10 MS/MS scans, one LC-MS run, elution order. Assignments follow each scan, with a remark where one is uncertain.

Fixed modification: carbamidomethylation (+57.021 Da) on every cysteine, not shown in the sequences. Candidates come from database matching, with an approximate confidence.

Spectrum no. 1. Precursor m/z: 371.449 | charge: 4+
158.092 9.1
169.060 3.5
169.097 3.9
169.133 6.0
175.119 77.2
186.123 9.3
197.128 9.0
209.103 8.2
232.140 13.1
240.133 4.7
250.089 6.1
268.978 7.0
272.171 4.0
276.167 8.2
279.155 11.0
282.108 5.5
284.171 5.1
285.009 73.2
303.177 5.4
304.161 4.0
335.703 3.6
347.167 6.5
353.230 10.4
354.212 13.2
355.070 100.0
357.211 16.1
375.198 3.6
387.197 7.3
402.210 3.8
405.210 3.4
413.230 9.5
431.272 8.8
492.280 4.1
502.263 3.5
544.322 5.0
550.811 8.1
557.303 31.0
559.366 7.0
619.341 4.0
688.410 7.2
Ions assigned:
175.119,y1 +R
303.177,y2 +Q
431.272,y3 +K
559.366,y4 +K
688.410,y5 +E
550.811,y9++
619.341,y10++ +H
413.230,y10+++
158.092,y1-NH3
335.703,y5-H2O++
ID: SSAHANNLEKKQR (confidence 0.99)
Formula: C60H103N23O21
Calculated monoisotopic mass: 1481.7699 Da

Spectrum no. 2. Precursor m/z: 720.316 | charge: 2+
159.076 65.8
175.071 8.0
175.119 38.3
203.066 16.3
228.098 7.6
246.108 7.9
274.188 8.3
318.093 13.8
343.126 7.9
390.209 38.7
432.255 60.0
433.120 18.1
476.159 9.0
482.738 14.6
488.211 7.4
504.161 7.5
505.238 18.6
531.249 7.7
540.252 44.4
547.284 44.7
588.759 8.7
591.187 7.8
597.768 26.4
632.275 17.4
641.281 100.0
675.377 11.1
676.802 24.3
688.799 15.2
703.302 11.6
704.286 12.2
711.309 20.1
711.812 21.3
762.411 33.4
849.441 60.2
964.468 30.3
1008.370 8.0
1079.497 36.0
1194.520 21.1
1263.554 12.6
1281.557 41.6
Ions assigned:
175.119,y1 +R
274.188,y2 +V
432.255,y4 +GT
547.284,y5 +D
675.377,y6 +K
762.411,y7 +S
849.441,y8 +S
964.468,y9 +D
482.738,y9++
1079.497,y10 +D
540.252,y10++
1194.520,y11 +D
597.768,y11++
1281.557,y12 +S
641.281,y12++
676.802,y13++ +A
159.076,b2 +SA
246.108,b3 +S
476.159,b5 +DD
591.187,b6 +D
1008.370,b10
531.249,y10-H2O++
588.759,y11-H2O++
1263.554,y12-H2O
632.275,y12-H2O++
228.098,b3-H2O
343.126,b4-H2O
711.309,parent-H2O++
175.071,internal SS
203.066,internal SD
318.093,internal SDD
433.120,internal SDDD
711.812,parent-H2O++ M+1
ID: SASDDDSSKDGTVR (confidence 0.99)
Formula: C54H90N18O28
Calculated monoisotopic mass: 1438.6172 Da

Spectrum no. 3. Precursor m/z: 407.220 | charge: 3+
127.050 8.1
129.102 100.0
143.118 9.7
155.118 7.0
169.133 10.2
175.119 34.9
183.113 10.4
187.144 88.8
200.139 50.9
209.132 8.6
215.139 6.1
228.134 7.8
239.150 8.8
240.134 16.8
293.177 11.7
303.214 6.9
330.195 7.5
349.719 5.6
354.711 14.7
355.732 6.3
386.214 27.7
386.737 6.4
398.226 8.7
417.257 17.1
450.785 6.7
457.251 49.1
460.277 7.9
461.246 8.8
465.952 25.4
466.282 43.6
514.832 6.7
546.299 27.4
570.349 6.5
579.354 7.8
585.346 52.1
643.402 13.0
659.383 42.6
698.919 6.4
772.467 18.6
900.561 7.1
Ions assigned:
175.119,y1 +R
461.246,y4 +ATN
457.251,b9-H2O++
ID: GDVKVIM(ox)ATNR (confidence 0.60)

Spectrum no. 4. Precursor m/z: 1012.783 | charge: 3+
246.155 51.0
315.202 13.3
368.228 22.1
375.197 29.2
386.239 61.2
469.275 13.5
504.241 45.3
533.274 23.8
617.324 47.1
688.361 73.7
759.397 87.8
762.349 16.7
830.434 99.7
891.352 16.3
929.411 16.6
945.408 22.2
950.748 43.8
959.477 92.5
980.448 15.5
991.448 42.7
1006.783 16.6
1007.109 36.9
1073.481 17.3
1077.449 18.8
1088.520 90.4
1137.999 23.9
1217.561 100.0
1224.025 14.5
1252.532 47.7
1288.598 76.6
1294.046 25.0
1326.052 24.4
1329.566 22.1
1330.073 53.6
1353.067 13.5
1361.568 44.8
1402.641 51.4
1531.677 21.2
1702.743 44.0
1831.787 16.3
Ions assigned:
246.155,y2 +AR
375.197,y3 +E
504.241,y4 +E
617.324,y5 +I
688.361,y6 +A
759.397,y7 +A
830.434,y8 +A
959.477,y9 +E
1088.520,y10 +E
1217.561,y11 +E
1288.598,y12 +A
1402.641,y13 +N
1531.677,y14 +E
1702.743,y16 +GN
1831.787,y17 +E
980.448,y18++ +K
1073.481,y20++ +GE
1137.999,y21++ +E
1224.025,y23++ +GD
1252.532,y24++ +G
1326.052,y25++ +M(ox)
1361.568,y26++ +A
950.748,y27+++ +K
315.202,b3 +SVK
386.239,b4 +A
533.274,b5 +M(ox)
762.349,b8 +GGD
1077.449,b11 +EGE
1294.046,y25-CH4SO++
1329.566,y26-CH4SO++
1353.067,y26-NH3++
368.228,b4-H2O
469.275,b5-CH4SO
991.448,parent-CH4SO+++
1006.783,parent-H2O+++
1007.109,parent-NH3+++
1330.073,y26-CH4SO++ M+1
ID: SVKAM(ox)GGDEGEKEGNENAEEEAAAIEEAR (confidence 0.99)
Formula: C120H194N36O54S
Calculated monoisotopic mass: 3035.3262 Da

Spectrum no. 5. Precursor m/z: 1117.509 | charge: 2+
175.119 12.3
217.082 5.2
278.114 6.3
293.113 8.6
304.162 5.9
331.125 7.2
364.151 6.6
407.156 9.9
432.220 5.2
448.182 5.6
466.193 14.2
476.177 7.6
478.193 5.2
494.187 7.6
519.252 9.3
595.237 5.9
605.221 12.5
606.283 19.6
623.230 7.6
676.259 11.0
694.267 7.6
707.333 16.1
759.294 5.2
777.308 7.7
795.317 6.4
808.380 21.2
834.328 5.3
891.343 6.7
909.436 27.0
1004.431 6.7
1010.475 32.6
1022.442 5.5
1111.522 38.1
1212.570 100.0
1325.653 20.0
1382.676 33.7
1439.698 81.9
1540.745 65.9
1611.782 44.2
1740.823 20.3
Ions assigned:
175.119,y1 +R
304.162,y2 +E
432.220,y3 +Q
519.252,y4 +S
606.283,y5 +S
707.333,y6 +T
808.380,y7 +T
909.436,y8 +T
1010.475,y9 +T
1111.522,y10 +T
1212.570,y11 +T
1325.653,y12 +I
1382.676,y13 +G
1439.698,y14 +G
1540.745,y15 +T
1611.782,y16 +A
1740.823,y17 +E
217.082,b2 +SE
331.125,b4 +GG
494.187,b5 +Y
623.230,b6 +E
694.267,b7 +A
795.317,b8 +T
1022.442,b11 +GGI
476.177,b5-H2O
605.221,b6-H2O
676.259,b7-H2O
777.308,b8-H2O
834.328,b9-H2O
891.343,b10-H2O
1004.431,b11-H2O
466.193,a5
595.237,a6
278.114,internal GGY
293.113,internal YE
364.151,internal YEA
407.156,internal EGGY
ID: SEGGYEATGGITTTTTTSSQER (confidence 0.99)
Formula: C89H144N26O41
Calculated monoisotopic mass: 2232.9982 Da

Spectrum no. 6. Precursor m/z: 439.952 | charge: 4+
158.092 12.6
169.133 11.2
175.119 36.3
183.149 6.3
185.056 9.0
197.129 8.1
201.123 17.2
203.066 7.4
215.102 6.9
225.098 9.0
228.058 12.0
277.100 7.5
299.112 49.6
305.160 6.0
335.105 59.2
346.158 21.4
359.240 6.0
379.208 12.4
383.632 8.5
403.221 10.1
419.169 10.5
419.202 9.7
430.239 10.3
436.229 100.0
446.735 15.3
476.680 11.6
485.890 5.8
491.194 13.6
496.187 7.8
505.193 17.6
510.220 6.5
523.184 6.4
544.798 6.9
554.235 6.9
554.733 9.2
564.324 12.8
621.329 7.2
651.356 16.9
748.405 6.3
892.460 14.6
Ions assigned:
175.119,y1 +R
379.208,y3 +GF
436.229,y4 +G
564.324,y5 +K
651.356,y6 +S
748.405,y7 +P
403.221,y8++ +G
892.460,y9 +S
446.735,y9++
544.798,y11++ +PV
158.092,y1-NH3
305.160,y2-NH3
419.202,y4-NH3
169.133,internal PV-CO
197.129,internal PV
215.102,internal DV
ID: ATS(ph)DVDPVSGPSKGGFR (confidence 0.60) or AT(ph)SDVDPVSGPSKGGFR (confidence 0.40)
These differ only in where the modification sits.

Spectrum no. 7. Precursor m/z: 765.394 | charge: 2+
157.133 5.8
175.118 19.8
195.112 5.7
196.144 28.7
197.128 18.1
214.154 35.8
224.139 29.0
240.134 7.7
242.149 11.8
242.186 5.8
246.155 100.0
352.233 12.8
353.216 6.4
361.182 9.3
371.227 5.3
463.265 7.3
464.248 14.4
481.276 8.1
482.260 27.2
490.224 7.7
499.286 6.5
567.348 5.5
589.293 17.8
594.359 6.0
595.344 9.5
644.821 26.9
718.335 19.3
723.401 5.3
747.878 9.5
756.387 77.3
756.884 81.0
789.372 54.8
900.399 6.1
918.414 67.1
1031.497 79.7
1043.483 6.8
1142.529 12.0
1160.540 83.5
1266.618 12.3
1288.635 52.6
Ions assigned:
175.118,y1 +R
246.155,y2 +A
361.182,y3 +D
490.224,y4 +E
589.293,y5 +V
718.335,y6 +E
789.372,y7 +A
918.414,y8 +E
1031.497,y9 +L
1160.540,y10 +E
1288.635,y11 +K
644.821,y11++
242.149,b2 +QL
499.286,b4 +KE
900.399,y8-H2O
1142.529,y10-H2O
224.139,b2-H2O
352.233,b3-H2O
353.216,b3-NH3
481.276,b4-H2O
482.260,b4-NH3
594.359,b5-H2O
595.344,b5-NH3
723.401,b6-H2O
1266.618,b11-H2O
214.154,a2
756.387,parent-H2O++
756.884,parent-NH3++
242.186,internal LK
371.227,internal LKE
ID: QLKELEAEVEDAR (confidence 0.99)
Formula: C64H108N18O25
Calculated monoisotopic mass: 1528.7733 Da

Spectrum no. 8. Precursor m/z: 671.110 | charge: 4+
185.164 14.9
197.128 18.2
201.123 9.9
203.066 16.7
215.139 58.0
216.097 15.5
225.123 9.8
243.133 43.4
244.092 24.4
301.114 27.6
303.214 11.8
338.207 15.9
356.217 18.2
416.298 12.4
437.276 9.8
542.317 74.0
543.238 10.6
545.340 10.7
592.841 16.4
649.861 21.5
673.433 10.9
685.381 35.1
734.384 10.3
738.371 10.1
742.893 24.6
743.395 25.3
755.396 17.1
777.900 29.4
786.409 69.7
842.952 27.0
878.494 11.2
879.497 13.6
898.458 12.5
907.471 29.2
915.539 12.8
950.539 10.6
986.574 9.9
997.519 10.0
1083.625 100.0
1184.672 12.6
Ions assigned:
303.214,y2 +KR
416.298,y3 +I
545.340,y4 +E
673.433,y5 +K
915.539,y7 +NQ
986.574,y8 +A
1083.625,y9 +P
542.317,y9++
1184.672,y10 +T
592.841,y10++
649.861,y11++ +N
685.381,y12++ +A
742.893,y13++ +D
786.409,y14++ +S
842.952,y15++ +I
907.471,y16++ +E
243.133,b2 +EL
356.217,b3 +L
755.396,b7
997.519,b9 +IE
734.384,y13-NH3++
777.900,y14-NH3++
225.123,b2-H2O
338.207,b3-H2O
437.276,b4-H2O
738.371,b7-NH3
215.139,a2
201.123,internal IS
203.066,internal SD
216.097,internal NT
244.092,internal NE
301.114,internal NEG
743.395,y13++ M+1
ID: ELLVNEGIEISDANTPANQKEIKR (confidence 0.99)
Formula: C114H193N33O41
Calculated monoisotopic mass: 2680.4032 Da

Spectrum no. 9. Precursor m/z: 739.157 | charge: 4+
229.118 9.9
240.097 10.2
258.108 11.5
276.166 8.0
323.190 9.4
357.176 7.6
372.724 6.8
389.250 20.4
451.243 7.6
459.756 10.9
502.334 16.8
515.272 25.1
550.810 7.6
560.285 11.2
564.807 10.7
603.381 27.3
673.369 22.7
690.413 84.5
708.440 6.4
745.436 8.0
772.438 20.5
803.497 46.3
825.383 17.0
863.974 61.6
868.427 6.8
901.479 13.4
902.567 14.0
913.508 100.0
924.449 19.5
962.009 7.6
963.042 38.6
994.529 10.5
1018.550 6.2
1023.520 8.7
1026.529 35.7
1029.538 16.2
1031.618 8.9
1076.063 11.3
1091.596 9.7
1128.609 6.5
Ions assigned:
276.166,y2 +TR
389.250,y3 +L
502.334,y4 +I
603.381,y5 +T
690.413,y6 +S
803.497,y7 +L
902.567,y8 +V
863.974,y16++
913.508,y17++ +V
963.042,y18++ +V
1091.596,y20++ +EQ
560.285,b5
673.369,b6 +I
772.438,b7 +V
901.479,b8 +E
451.243,b8++
1029.538,b9 +Q
515.272,b9++
1128.609,b10 +V
564.807,b10++
962.009,b18++
1026.529,b19++ +E
1076.063,b20++ +V
1018.550,y19-NH3++
708.440,b7-CH4SO
229.118,internal VE
240.097,internal EQ-H2O
258.108,internal EQ
357.176,internal VEQ
ID: VGM(ox)KQIVEQVVGARPNEAEVLSTILTR (confidence 0.99)
Formula: C127H221N37O41S
Calculated monoisotopic mass: 2952.6066 Da

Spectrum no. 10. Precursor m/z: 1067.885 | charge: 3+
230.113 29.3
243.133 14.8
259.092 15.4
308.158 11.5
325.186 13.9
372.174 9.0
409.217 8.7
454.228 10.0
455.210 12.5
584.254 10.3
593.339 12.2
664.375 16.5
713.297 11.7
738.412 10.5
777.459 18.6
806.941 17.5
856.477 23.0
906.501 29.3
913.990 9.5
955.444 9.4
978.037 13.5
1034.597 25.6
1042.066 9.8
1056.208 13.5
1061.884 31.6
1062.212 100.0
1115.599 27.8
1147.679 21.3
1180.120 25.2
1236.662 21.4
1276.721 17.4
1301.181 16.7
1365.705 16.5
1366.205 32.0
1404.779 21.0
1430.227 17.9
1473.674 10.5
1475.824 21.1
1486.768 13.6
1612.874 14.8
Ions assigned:
409.217,y3 +AYR
593.339,y5 +AL
664.375,y6 +A
777.459,y7 +L
906.501,y8 +E
1034.597,y9 +K
1147.679,y10 +L
1276.721,y11 +E
1404.779,y12 +Q
1475.824,y13 +A
738.412,y13++
1612.874,y14 +H
806.941,y14++
856.477,y15++ +V
913.990,y16++ +D
978.037,y17++ +K
1042.066,y18++ +Q
1115.599,y19++ +F
1180.120,y20++ +E
1236.662,y21++ +L
1301.181,y22++ +E
1365.705,y23++ +E
1430.227,y24++ +E
1486.768,y25++ +L
230.113,b2 +QT
325.186,b3-H2O
454.228,b4-H2O
455.210,b4-NH3
584.254,b5-NH3
713.297,b6-NH3
1473.674,b12-NH3
1061.884,parent-H2O+++
1062.212,parent-NH3+++
243.133,internal LE
259.092,internal EE
372.174,internal LEE
1366.205,y23++ M+1
ID: QTLEEELEFQKDVHAQELKELAALAYR (confidence 0.99)
Formula: C142H225N37O47
Calculated monoisotopic mass: 3200.6354 Da

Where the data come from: The study's record names Homo sapiens and Doryteuthis pealeii. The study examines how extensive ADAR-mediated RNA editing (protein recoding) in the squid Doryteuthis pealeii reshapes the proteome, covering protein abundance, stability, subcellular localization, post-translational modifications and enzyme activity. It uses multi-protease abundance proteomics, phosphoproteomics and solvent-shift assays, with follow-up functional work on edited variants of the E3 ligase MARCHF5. Proteins were cut into peptides with trypsin. Acquisition details: instrument Orbitrap Exploris 480, fragmentation HCD.